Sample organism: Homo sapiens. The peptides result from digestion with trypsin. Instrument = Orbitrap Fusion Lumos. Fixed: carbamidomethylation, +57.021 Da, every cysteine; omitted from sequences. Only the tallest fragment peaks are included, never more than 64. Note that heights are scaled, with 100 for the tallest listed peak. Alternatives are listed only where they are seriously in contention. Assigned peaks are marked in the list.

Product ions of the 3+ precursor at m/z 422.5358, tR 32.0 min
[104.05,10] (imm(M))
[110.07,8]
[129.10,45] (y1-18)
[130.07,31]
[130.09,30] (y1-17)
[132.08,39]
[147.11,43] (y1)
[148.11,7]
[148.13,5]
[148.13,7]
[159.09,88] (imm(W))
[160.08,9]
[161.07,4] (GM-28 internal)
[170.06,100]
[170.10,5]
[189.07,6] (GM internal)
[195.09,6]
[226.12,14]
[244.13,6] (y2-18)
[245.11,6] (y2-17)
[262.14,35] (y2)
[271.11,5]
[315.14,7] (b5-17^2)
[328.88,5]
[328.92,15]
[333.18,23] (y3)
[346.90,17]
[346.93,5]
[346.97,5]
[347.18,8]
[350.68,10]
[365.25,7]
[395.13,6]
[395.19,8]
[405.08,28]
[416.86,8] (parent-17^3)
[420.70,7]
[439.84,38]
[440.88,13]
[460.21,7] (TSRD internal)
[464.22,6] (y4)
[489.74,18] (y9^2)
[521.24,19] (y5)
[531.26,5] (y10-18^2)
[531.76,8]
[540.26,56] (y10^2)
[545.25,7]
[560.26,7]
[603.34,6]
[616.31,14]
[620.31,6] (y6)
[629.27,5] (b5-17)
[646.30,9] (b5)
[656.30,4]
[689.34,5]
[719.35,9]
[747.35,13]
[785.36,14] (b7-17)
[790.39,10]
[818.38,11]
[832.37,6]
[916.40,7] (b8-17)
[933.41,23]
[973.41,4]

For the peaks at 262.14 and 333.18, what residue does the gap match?
Gap: 71.04 | Match: alanine (A) | Residue mass: 71.04

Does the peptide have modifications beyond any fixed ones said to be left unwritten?
Modifications to report: none.

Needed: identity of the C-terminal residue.
It is lysine (K).

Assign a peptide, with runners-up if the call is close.
1) WTSRDVGMADK | almost certain, 99%

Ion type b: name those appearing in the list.
b5.

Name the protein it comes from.
Dynactin subunit 4 (DCTN4, Q9UJW0), residues 116 to 126.